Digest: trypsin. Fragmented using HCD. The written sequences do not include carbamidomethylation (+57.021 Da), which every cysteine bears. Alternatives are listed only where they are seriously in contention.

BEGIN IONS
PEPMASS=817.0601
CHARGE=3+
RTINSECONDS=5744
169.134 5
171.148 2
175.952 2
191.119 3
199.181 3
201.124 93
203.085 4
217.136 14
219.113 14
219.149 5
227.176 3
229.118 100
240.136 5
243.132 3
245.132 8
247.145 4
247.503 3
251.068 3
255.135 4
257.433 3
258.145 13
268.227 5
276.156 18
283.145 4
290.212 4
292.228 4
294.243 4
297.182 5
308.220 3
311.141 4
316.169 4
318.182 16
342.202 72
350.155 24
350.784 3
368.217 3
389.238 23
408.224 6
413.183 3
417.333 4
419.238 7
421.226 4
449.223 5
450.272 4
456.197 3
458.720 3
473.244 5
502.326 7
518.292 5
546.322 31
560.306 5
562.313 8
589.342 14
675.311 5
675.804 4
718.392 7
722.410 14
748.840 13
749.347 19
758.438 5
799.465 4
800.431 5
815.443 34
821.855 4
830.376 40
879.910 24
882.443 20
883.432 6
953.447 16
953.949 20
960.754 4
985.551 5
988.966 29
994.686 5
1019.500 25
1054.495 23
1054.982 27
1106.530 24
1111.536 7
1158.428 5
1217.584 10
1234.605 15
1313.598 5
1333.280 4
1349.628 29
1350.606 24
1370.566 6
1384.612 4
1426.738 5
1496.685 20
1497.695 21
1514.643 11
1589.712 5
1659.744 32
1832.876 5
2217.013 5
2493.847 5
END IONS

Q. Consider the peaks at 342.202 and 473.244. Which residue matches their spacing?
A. Spacing 131.042 -> methionine (M), residue mass 131.040.

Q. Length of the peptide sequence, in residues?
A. It contains 20 residues.

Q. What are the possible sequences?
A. DLLMAFVYFDQSHCGYLLEK
ID confidence: 0.99

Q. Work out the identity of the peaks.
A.
191.12: internal-AF-CO
199.18: internal-LL-CO
201.12: a2
203.09: internal-MA
217.14: internal-LM-CO
219.11: internal-AF
219.15: internal-FV-CO
227.18: internal-LL
229.12: b2
243.13: internal-LE
245.13: internal-LM
247.15: internal-FV
258.15: y2-H2O
276.16: y2
283.15: internal-YF-CO
311.14: internal-YF
316.17: internal-LMA
318.18: internal-AFV
342.20: b3
350.16: internal-MAF
389.24: y3
449.22: internal-MAFV
473.24: b4
502.33: y4
675.31: y11 2+
722.41: y6
748.84: y12 2+
749.35: y12 2+ isotope
821.86: y13-NH3 2+
830.38: y13 2+
879.91: y14 2+
882.44: y7
953.45: y15 2+
953.95: y15 2+ isotope
988.97: y16 2+
1019.50: y8
1054.50: y17 2+
1106.53: y9
1234.61: y10
1349.63: y11
1496.69: y12
1497.70: y12 isotope
1659.74: y13

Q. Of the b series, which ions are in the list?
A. b2, b3 and b4.